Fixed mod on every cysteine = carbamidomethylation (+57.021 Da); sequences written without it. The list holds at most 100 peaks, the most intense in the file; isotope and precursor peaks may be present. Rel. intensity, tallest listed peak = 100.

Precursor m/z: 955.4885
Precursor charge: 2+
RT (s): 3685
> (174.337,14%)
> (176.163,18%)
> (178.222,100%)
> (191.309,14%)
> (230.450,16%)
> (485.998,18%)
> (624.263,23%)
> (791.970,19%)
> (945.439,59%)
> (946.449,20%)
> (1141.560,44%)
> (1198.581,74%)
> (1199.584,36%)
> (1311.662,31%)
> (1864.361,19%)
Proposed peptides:
  ENLELLGPVPGLDEVCR (90%)
Chemical formula: C82H136N22O28S | Monoisotopic mass: 1908.9615 Da | Mass error: +0.5 ppm | Backbone bonds with an ion: 4 of 16 | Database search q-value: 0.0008 | Source protein: Transmembrane ATP-binding protein ABC transporter cydD (cydD, I7FLK3) | Residues: 389-405 | Protein's organism: Mycolicibacterium smegmatis
Assigned peaks:
y11: 1198.581
y8: 945.439
y10: 1141.560
y11 iso1: 1199.584
y12: 1311.662
y8 iso1: 946.449

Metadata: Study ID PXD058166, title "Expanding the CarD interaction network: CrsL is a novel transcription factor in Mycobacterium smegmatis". Source species: Mycolicibacterium smegmatis. Experimental condition: material: cells; genotype: wild type (untagged); time: stationary phase (24 h); medium: Middlebrook 7H9 with 0.2% glycerol and 0.05% Tween 80; extract: anti-FLAG immunoprecipitation eluate. Protein digestion was performed with trypsin. Precursors were fragmented using HCD; instrument: Orbitrap Fusion Lumos.